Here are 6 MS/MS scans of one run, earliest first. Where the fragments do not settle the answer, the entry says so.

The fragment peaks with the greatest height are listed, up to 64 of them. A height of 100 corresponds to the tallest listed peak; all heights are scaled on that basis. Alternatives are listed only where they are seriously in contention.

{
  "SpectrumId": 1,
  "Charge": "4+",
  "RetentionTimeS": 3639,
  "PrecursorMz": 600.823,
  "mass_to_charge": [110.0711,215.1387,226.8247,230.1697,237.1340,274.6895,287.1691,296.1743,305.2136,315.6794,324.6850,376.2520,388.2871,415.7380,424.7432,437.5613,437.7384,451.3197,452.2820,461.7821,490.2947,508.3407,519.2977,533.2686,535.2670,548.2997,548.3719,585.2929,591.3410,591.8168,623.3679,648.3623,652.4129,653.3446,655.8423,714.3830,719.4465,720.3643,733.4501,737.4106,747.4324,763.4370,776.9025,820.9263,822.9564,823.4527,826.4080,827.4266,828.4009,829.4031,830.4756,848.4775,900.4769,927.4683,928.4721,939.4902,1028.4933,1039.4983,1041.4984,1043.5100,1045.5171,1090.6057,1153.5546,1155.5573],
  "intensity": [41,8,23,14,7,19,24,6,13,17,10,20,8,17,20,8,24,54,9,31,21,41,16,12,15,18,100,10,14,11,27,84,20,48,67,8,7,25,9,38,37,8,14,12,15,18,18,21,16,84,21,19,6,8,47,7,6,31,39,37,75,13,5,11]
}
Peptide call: no peptide assigned

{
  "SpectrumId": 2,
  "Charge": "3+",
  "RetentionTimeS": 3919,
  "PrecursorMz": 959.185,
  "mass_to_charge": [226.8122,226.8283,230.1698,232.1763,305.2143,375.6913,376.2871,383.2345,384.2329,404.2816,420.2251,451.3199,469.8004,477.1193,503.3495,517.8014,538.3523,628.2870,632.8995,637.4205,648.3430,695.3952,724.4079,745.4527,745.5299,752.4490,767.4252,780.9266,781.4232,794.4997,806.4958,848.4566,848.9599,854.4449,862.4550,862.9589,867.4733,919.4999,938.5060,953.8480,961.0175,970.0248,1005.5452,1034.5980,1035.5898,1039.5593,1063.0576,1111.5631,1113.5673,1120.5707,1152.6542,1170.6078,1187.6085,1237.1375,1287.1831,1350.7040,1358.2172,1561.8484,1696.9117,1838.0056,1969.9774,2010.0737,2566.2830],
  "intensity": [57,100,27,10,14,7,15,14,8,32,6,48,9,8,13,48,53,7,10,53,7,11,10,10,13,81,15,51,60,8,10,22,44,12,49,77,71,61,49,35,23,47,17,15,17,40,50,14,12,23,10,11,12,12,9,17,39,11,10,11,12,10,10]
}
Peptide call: (tmtpro)-VVYRPDINQGNYLTAN(deam)DVSK(tmtpro) 99%
Labelled peaks:
  451.3199 y1
  538.3523 y2
  637.4205 y3
  752.4490 y4
  867.4733 y5
  938.5060 y6
  1039.5593 y7
  404.2816 b1
  503.3495 b2
  1034.5980 b6
  517.8014 b6 2+
  695.3952 b9 2+
  780.9266 b11 2+
  862.4550 b12 2+
  961.0175 b14-NH3 2+
  1111.5631 b17-NH3 2+
  376.2871 a1
  305.2143 intact tag
  781.4232 b11 2+ iso1
  862.9589 b12 2+ iso1

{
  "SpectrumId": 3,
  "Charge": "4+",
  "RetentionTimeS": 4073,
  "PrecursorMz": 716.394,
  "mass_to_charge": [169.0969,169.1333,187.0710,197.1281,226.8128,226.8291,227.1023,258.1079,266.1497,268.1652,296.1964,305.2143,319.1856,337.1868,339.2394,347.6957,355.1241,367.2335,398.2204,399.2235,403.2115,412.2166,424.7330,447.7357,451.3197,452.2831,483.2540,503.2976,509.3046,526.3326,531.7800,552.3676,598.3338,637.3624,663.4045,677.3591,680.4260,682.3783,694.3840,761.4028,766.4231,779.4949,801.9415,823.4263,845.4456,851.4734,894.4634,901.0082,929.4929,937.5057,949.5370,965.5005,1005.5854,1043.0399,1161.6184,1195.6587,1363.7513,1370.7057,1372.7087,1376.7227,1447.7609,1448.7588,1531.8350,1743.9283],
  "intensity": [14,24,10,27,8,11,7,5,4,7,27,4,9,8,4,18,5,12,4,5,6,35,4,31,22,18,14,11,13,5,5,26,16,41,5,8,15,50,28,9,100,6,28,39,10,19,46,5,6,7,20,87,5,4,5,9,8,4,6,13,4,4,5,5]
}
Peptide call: unassigned

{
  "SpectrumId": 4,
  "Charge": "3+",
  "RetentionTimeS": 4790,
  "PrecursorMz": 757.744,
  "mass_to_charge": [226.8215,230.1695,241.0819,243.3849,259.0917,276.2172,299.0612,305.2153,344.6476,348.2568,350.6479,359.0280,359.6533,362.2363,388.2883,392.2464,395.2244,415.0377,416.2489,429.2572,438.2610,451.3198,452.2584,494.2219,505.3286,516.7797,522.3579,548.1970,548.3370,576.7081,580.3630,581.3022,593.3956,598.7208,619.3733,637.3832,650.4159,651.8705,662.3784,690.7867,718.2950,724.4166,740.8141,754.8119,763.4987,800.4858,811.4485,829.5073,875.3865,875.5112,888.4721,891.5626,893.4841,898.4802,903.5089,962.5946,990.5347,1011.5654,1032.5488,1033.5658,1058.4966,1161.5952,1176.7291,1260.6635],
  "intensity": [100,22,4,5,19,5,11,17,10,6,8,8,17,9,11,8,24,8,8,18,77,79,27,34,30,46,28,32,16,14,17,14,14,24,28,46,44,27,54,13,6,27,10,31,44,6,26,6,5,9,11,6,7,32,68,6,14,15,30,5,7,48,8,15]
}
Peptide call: (tmtpro)-SLSD(-h2o)TLEEVLSSSGEK(tmtpro) 35%; alternatively (tmtpro)-SLSDT(-h2o)LEEVLSSSGEK(tmtpro) 30%; alternatively (tmtpro)-SLS(-h2o)DTLEEVLSSSGEK(tmtpro) 20%
The site of the modification is ambiguous.
Labelled peaks for the leading candidate:
  451.3198 y1
  580.3630 y2
  637.3832 y3
  724.4166 y4
  811.4485 y5
  898.4802 y6
  1011.5654 y7
  392.2464 b1
  505.3286 b2
  903.5089 b6
  1032.5488 b7
  1161.5952 b8
  1260.6635 b9
  619.3733 y3-H2O
  875.5112 a6
  305.2153 intact tag

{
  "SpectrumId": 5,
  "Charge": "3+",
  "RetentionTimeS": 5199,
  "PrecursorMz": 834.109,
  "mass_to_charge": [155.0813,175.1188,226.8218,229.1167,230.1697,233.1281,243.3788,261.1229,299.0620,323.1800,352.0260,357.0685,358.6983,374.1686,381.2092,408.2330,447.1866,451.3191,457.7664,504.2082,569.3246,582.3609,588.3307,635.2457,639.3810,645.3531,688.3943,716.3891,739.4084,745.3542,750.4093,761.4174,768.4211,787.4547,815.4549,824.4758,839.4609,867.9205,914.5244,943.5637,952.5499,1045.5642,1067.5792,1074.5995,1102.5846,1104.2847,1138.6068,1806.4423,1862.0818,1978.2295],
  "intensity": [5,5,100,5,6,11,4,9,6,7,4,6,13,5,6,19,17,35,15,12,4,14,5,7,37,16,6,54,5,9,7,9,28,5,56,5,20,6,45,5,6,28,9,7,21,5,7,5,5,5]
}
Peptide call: (tmtpro)-D(-h2o)SVGAVVMGPYADLAEGMK(tmtpro) 55%; alternatively (tmtpro)-DS(-h2o)VGAVVMGPYADLAEGMK(tmtpro) 35%
The site of the modification is ambiguous.
Labelled peaks for the leading candidate:
  451.3191 y1
  582.3609 y2
  639.3810 y3
  768.4211 y4
  839.4609 y5
  952.5499 y6
  1067.5792 y7
  1138.6068 y8
  588.3307 b3
  645.3531 b4
  716.3891 b5
  815.4549 b6
  914.5244 b7
  1045.5642 b8
  1102.5846 b9
  750.4093 y4-H2O
  688.3943 a5
  1074.5995 a9
  155.0813 int(GP)
  229.1167 int(DL)
  233.1281 int(PY-CO)
  261.1229 int(PY)
  447.1866 int(PYAD)

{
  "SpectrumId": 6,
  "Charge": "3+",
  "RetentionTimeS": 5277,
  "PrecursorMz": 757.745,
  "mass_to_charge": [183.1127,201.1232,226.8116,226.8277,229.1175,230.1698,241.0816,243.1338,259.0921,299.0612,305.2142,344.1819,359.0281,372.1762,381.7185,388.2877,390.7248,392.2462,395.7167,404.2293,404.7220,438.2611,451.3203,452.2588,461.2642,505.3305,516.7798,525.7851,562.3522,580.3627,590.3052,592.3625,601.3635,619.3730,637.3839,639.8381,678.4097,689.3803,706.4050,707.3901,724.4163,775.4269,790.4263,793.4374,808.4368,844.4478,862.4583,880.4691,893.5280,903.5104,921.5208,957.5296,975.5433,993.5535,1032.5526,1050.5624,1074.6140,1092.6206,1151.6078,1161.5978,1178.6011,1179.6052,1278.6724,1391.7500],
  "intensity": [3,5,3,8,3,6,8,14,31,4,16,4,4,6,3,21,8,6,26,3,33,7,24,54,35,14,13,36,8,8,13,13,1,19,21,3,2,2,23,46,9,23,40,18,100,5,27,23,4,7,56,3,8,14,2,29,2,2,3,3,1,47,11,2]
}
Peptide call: (tmtpro)-SLSDTLEEVLSS(-h2o)SGEK(tmtpro) 55%; alternatively (tmtpro)-SLSDTLEEVLSSS(-h2o)GEK(tmtpro) 30%
The site of the modification is ambiguous.
Labelled peaks for the leading candidate:
  451.3203 y1
  580.3627 y2
  637.3839 y3
  724.4163 y4
  793.4374 y5
  880.4691 y6
  993.5535 y7
  1092.6206 y8
  392.2462 b1
  505.3305 b2
  592.3625 b3
  707.3901 b4
  808.4368 b5
  921.5208 b6
  1050.5624 b7
  1179.6052 b8
  1278.6724 b9
  1391.7500 b10
  562.3522 y2-H2O
  619.3730 y3-H2O
  706.4050 y4-H2O
  775.4269 y5-H2O
  862.4583 y6-H2O
  975.5433 y7-H2O
  1074.6140 y8-H2O
  689.3803 b4-H2O
  790.4263 b5-H2O
  903.5104 b6-H2O
  1032.5526 b7-H2O
  1161.5978 b8-H2O
  893.5280 a6
  1151.6078 a8
  183.1127 int(LS-H2O)
  201.1232 int(LS)
  229.1175 int(EV)
  241.0816 int(EE-H2O)
  243.1338 int(LE)
  259.0921 int(EE)
  344.1819 int(TLE)
  372.1762 int(LEE)
  305.2142 intact tag

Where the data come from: Proteolysis: trypsin. Analysis was carried out on Orbitrap Fusion Lumos.